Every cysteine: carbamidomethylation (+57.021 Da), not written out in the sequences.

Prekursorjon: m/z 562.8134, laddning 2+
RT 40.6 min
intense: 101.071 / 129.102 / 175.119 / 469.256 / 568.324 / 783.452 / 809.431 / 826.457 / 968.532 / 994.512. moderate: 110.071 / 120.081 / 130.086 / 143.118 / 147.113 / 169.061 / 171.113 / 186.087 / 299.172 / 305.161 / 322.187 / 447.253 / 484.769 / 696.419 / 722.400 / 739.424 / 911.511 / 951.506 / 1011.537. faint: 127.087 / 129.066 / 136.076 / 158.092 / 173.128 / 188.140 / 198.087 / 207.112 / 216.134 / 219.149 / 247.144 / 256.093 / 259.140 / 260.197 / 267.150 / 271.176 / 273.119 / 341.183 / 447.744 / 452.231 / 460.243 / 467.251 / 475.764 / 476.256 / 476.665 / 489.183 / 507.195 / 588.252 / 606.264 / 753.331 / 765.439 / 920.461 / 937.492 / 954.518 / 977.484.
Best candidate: (carb)-IGQSKVFFR [very strong, 99%]
Modifications: carbamylation on the N-terminus
Matched intensity: 61%
Bond coverage: 8 of 8
Source protein: Myosin-9 (MYH9, P35579)
Location: 756-764
Species: Homo sapiens
Measured neutral mass: 1123.612 Da
Order not fixed by the main ion series: none
Identified fragments: 101.071 imm(Q) | 120.081 imm(F) | 129.102 a1 | 158.092 y1-NH3 | 175.119 y1 | 186.087 int GQ | 188.140 int SK-CO | 216.134 int SK | 219.149 int VF-CO | 247.144 int VF | 273.119 int GQS | 305.161 y2-NH3 | 322.187 y2 | 447.253 y7-H2O++ | 447.744 y7-NH3++ | 452.231 y3-NH3 | 469.256 y3 | 476.256 y8-NH3++ | 484.769 y8++ | 568.324 y4 | 696.419 y5 | 765.439 y6-H2O | 783.452 y6 | 911.511 y7 | 951.506 y8-NH3 | 968.532 y8

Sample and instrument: The sample under study is from Homo sapiens. Sample conditions: clinical group: histologically normal; time: adult; material: kidney; extract: SDS-PAGE gel protein fractionation; method: gel fractionation, LTQ Orbitrap Velos; fraction: 29. Cleaved with trypsin. Frag. method: HCD.